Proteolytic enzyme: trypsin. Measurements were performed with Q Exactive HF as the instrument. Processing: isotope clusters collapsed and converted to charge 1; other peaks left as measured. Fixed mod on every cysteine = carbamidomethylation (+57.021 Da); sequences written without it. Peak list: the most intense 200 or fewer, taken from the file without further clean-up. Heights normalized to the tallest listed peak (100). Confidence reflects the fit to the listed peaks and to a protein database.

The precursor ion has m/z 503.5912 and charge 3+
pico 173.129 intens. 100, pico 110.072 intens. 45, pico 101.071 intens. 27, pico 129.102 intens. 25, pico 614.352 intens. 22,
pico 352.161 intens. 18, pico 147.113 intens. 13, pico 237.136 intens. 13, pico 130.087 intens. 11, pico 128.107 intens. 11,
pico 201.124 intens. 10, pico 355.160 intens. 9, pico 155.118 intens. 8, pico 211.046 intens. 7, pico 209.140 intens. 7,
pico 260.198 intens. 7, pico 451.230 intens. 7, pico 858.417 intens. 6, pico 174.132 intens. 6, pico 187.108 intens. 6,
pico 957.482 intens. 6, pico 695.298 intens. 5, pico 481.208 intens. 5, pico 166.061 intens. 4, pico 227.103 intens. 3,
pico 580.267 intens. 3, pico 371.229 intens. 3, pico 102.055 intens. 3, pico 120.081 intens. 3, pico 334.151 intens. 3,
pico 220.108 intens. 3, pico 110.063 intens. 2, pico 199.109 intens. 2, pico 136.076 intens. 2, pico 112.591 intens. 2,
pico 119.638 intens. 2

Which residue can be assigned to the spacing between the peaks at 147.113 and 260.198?
Gap 113.085: leucine or isoleucine (L/I), residue mass 113.084.

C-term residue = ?
Lysine, symbol K.

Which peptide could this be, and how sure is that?
TVDVHVEDPEQLK (confidence 99%)

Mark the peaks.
{"173.129": "a2", "110.072": "H immonium", "101.071": "Q immonium", "129.102": "y1-H2O", "614.352": "y5", "352.161": "internal DVH", "147.113": "y1", "237.136": "internal VH", "130.087": "y1-NH3", "201.124": "b2", "355.160": "internal PEQ", "209.140": "internal VH-CO", "260.198": "y2", "451.230": "internal VDVH", "858.417": "y7", "174.132": "a2 isotope", "957.482": "y8", "227.103": "internal PE", "371.229": "y3-NH3", "102.055": "E immonium", "199.109": "internal PE-CO"}

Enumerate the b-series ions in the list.
b2.